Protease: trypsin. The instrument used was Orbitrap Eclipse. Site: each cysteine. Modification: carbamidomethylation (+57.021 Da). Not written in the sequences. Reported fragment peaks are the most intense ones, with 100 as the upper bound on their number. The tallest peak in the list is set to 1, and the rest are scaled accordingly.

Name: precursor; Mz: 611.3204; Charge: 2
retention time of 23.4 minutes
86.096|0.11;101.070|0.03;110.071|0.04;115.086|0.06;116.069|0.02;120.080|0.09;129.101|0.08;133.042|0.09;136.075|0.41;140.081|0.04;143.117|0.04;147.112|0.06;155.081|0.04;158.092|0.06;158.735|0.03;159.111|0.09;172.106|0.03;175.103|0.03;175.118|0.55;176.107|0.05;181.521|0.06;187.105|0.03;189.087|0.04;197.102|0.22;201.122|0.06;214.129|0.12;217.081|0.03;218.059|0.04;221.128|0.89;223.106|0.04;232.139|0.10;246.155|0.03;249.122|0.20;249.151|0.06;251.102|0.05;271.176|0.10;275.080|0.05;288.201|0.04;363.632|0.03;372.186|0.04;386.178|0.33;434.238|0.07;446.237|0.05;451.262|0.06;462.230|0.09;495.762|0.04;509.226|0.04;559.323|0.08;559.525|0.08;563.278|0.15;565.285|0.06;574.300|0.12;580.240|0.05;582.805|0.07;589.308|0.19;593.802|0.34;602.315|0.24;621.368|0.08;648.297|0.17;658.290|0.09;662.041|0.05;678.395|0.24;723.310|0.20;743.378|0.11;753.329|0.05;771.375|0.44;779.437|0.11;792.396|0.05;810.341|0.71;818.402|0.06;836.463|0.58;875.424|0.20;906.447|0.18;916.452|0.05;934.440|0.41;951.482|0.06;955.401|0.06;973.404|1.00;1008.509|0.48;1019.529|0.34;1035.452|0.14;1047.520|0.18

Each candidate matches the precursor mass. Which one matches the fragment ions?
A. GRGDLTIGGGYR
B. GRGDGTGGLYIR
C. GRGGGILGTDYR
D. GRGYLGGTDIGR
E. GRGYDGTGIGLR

B

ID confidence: 99%
Ion assignments:
86.096	imm(L/I)
136.075	imm(Y)
158.092	y1-NH3+
175.118	y1+
197.102	b2-NH3+
214.129	b2+
271.176	y2-NH3+
288.201	y2+
386.178	b4+
434.238	y3-NH3+
451.262	y3+
495.762	y10-H2O++
574.300	y11-NH3++
582.805	y11++
602.315	prec-H2O++
621.368	y5+
658.290	b8+
678.395	y6+
743.378	a9+
771.375	b9+
779.437	y7+
836.463	y8+
934.440	b10+
951.482	y9+
1008.509	y10+
1019.529	a11+
1047.520	b11+